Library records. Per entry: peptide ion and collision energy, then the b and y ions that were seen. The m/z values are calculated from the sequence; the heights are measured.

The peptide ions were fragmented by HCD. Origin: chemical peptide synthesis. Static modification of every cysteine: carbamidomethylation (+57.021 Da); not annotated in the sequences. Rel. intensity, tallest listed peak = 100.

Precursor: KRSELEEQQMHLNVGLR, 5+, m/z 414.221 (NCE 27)
144.605 Th / 2 [y2++]
173.116 Th / 3 [y3++]
175.119 Th / 34 [y1+]
222.650 Th / 2 [y4++]
288.203 Th / 44 [y2+]
307.685 Th / 11 [b5++]
345.224 Th / 100 [y3+]
372.206 Th / 19 [b6++]
404.743 Th / 15 [y7++]
436.727 Th / 25 [b7++]
444.293 Th / 5 [y4+]
466.226 Th / 14 [b11+++]
470.263 Th / 18 [y8++]
500.757 Th / 9 [b8++]
501.278 Th / 9 [b4+]
503.921 Th / 5 [b12+++]
534.293 Th / 5 [y9++]
541.935 Th / 38 [b13+++]
558.336 Th / 8 [y5+]
564.786 Th / 3 [b9++]
598.322 Th / 2 [y10++]
614.362 Th / 5 [b5+]
630.306 Th / 5 [b10++]
671.420 Th / 9 [y6+]
698.836 Th / 12 [b11++]
743.405 Th / 8 [b6+]
755.378 Th / 3 [b12++]
808.479 Th / 3 [y7+]
812.399 Th / 3 [b13++]

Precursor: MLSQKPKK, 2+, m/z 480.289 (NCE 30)
147.113 Th / 79 [y1+]
245.132 Th / 34 [b2+]
358.227 Th / 17 [y6++]
372.261 Th / 32 [y3+]
414.769 Th / 15 [y7++]
500.355 Th / 14 [y4+]
715.446 Th / 100 [y6+]
828.530 Th / 30 [y7+]

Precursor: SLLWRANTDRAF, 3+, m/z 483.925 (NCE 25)
166.086 Th / 2 [y1+]
201.123 Th / 11 [b2+]
237.123 Th / 1 [y2+]
314.207 Th / 1 [b3+]
393.224 Th / 1 [y3+]
475.744 Th / 4 [y8++]
508.251 Th / 1 [y4+]
568.783 Th / 39 [y9++]
625.325 Th / 100 [y10++]
681.867 Th / 2 [y11++]
723.342 Th / 1 [y6+]
794.379 Th / 1 [y7+]

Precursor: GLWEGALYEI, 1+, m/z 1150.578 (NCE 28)
357.192 Th / 10 [b3+]
424.208 Th / 13 [y3+]
486.235 Th / 16 [b4+]
614.293 Th / 100 [b6+]
727.377 Th / 67 [b7+]
890.441 Th / 35 [b8+]
1019.483 Th / 20 [b9+]

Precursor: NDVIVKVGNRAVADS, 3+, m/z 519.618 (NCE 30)
106.050 Th / 40 [y1+]
221.077 Th / 21 [y2+]
230.077 Th / 85 [b2+]
292.114 Th / 3 [y3+]
329.146 Th / 54 [b3+]
384.734 Th / 2 [b7++]
391.182 Th / 2 [y4+]
442.230 Th / 9 [b4+]
462.219 Th / 2 [y5+]
508.778 Th / 49 [y10++]
541.298 Th / 4 [b5+]
558.312 Th / 57 [y11++]
583.836 Th / 2 [b11++]
614.854 Th / 100 [y12++]
618.321 Th / 9 [y6+]
633.370 Th / 3 [b12++]
664.388 Th / 80 [y13++]
669.393 Th / 11 [b6+]
721.902 Th / 28 [y14++]
726.402 Th / 25 [b14++]
732.363 Th / 5 [y7+]
789.385 Th / 43 [y8+]
888.453 Th / 37 [y9+]
1016.548 Th / 17 [y10+]
1115.617 Th / 6 [y11+]

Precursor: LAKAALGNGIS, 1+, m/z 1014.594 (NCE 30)
313.223 Th / 16 [b3+]
384.261 Th / 84 [b4+]
455.298 Th / 85 [b5+]
560.304 Th / 21 [y6+]
568.382 Th / 100 [b6+]
625.403 Th / 23 [b7+]
631.341 Th / 13 [y7+]
702.378 Th / 12 [y8+]
739.446 Th / 25 [b8+]
796.468 Th / 30 [b9+]
830.473 Th / 30 [y9+]
909.552 Th / 58 [b10+]

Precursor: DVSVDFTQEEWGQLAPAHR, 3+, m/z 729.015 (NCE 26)
175.119 Th / 6 [y1+]
215.103 Th / 29 [b2+]
302.135 Th / 20 [b3+]
312.178 Th / 1 [y2+]
401.203 Th / 1 [b4+]
480.268 Th / 31 [y4+]
516.230 Th / 2 [b5+]
551.305 Th / 13 [y5+]
582.799 Th / 1 [y10++]
647.320 Th / 4 [y11++]
664.389 Th / 6 [y6+]
711.350 Th / 9 [y12++]
761.873 Th / 16 [y13++]
792.448 Th / 1 [y7+]
835.408 Th / 20 [y14++]
849.469 Th / 24 [y8+]
892.921 Th / 67 [y15++]
942.455 Th / 20 [y16++]
985.971 Th / 100 [y17++]
1035.548 Th / 6 [y9+]
1164.591 Th / 3 [y10+]
1293.633 Th / 4 [y11+]
1421.692 Th / 1 [y12+]

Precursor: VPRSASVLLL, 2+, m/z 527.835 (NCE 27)
132.102 Th / 7 [y1+]
197.128 Th / 1 [b2+]
245.186 Th / 28 [y2+]
299.669 Th / 1 [b6++]
349.203 Th / 4 [b7++]
353.230 Th / 1 [b3+]
358.270 Th / 2 [y3+]
405.745 Th / 24 [b8++]
457.338 Th / 1 [y4+]
462.287 Th / 11 [b9++]
478.300 Th / 1 [y9++]
511.299 Th / 1 [b5+]
598.331 Th / 5 [b6+]
697.399 Th / 32 [b7+]
810.483 Th / 100 [b8+]
858.541 Th / 1 [y8+]
923.567 Th / 16 [b9+]
955.594 Th / 1 [y9+]

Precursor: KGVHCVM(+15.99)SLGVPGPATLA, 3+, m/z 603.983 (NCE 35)
186.124 Th / 9 [b2+]
203.139 Th / 50 [y2+]
285.192 Th / 2 [b3+]
304.187 Th / 4 [y3+]
341.179 Th / 8 [b6++]
414.696 Th / 17 [b7++]
422.251 Th / 12 [b4+]
458.212 Th / 27 [b8++]
514.754 Th / 19 [b9++]
543.265 Th / 100 [b10++]
582.282 Th / 6 [b5+]
592.799 Th / 88 [b11++]
626.351 Th / 15 [y7+]
641.326 Th / 9 [b12++]
669.836 Th / 53 [b13++]
681.350 Th / 10 [b6+]
718.363 Th / 4 [b14++]
753.881 Th / 9 [b15++]
804.405 Th / 6 [b16++]
828.385 Th / 5 [b7+]
915.418 Th / 4 [b8+]
1028.502 Th / 6 [b9+]
1085.523 Th / 13 [b10+]
1184.591 Th / 49 [b11+]